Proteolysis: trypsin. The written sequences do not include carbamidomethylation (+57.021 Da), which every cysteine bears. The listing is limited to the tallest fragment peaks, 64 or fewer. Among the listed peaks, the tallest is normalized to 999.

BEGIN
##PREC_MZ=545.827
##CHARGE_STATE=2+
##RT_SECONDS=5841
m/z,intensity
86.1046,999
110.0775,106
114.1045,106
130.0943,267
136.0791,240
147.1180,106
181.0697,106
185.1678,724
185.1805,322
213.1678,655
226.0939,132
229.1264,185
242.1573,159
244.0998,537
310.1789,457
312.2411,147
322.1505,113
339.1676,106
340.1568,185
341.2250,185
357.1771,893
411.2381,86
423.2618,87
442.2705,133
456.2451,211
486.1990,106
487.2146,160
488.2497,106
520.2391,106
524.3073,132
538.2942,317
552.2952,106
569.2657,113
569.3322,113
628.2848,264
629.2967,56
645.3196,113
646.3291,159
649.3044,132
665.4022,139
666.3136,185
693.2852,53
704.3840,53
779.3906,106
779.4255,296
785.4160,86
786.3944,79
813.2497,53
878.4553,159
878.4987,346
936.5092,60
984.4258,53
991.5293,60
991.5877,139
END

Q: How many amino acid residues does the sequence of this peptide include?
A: Length: 9 residues.

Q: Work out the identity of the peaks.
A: {"y1": 147.1180, "y2": 310.1789, "y3": 423.2618, "y4": 538.2942, "y6": 779.4255, "y7": 878.4987, "y8": 991.5877, "b2": 213.1678, "b3": 312.2411, "y5-NH3": 649.3044, "a2": 185.1678, "int VLQ": 341.2250, "int LQD": 357.1771, "int VLQD": 456.2451, "int QDLY": 520.2391, "immonium Y": 136.0791}

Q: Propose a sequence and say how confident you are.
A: VLVLQDLYK
Confidence: 99%

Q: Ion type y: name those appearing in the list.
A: y1, y2, y3, y4, y6, y7 and y8.